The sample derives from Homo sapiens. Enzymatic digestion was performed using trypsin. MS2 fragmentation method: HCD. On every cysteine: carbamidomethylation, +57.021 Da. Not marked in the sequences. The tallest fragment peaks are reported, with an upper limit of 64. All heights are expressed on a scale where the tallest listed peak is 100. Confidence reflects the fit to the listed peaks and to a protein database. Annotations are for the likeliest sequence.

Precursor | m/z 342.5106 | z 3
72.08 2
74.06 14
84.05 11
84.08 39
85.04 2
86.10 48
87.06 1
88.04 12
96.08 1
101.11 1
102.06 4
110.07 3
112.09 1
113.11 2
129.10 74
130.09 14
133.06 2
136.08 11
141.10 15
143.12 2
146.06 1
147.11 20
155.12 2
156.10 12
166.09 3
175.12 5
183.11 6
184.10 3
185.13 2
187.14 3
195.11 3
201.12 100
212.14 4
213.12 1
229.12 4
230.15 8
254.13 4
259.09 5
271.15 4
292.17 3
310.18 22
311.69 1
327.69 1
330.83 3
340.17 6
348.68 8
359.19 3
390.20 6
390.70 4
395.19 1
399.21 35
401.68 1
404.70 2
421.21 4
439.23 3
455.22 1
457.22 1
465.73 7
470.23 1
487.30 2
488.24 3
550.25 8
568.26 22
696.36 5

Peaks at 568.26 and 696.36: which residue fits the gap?
Peak-to-peak difference 128.10; matches lysine (K), residue mass 128.09.

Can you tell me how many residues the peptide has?
Number of residues: 8.

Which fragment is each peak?
y_1 +K (147.11), y_1^2 (74.06), y_2 +Y (310.18), y_4 +EE (568.26), y_5 +K (696.36), y_5^2 (348.68), y_6^2 +T (399.21), b_2 +DI (229.12), y_1-H2O (129.10), y_1-NH3 (130.09), y_2-H2O (292.17), y_3-H2O (421.21), y_4-H2O (550.25), y_5-NH3^2 (340.17), y_6-H2O^2 (390.20), a_1 (88.04), a_2 (201.12), int. TK-H2O (212.14), int. TK (230.15), int. EE (259.09), int. TKE (359.19), int. TKEE (488.24), E-H2O immonium (84.05), K-NH3 immonium (84.08), L/I immonium (86.10), K immonium (101.11), E immonium (102.06), Y immonium (136.08)

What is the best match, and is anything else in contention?
DITKEEYK (prob. 0.99)